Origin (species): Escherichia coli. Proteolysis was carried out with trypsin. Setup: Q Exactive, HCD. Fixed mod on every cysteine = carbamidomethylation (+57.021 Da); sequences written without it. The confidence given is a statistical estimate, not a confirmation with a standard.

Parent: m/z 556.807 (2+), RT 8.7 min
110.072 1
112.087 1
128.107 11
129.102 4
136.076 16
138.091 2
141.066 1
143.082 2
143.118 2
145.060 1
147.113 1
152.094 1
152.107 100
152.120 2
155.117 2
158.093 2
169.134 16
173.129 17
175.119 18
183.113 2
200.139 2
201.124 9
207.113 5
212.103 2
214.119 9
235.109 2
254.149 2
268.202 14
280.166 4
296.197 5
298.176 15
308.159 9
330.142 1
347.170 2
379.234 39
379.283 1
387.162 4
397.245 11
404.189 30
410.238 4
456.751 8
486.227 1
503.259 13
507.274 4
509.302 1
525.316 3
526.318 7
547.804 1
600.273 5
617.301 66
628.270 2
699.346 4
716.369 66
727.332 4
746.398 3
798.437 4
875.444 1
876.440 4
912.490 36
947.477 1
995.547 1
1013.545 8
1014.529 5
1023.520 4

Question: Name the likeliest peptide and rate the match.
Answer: VTK[Crotonyl]VNVGGDR
Probability correct: 0.99

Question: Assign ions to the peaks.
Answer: immonium R-NH3 = 112.087, y1-NH3 = 158.093, a2 = 173.129, y1 = 175.119, b2-H2O = 183.113, b2 = 201.124, internal VN = 214.119, internal K[Crotonyl]V-CO = 268.202, internal TK[Crotonyl]-H2O = 280.166, internal K[Crotonyl]V = 296.197, internal TK[Crotonyl] = 298.176, y3-NH3 = 330.142, y3 = 347.170, b3-H2O = 379.234, y4-NH3 = 387.162, b3 = 397.245, y4 = 404.189, internal K[Crotonyl]VN = 410.238, y8(2+) = 456.751, y5-NH3 = 486.227, y5 = 503.259, y9(2+) = 507.274, p-H2O(2+) = 547.804, y6-NH3 = 600.273, y6 = 617.301, y7-NH3 = 699.346, y7 = 716.369, y8 = 912.490, y9 = 1013.545

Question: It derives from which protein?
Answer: Phenylalanine--tRNA ligase beta subunit (pheT, Q8XE32), residues 64 to 73.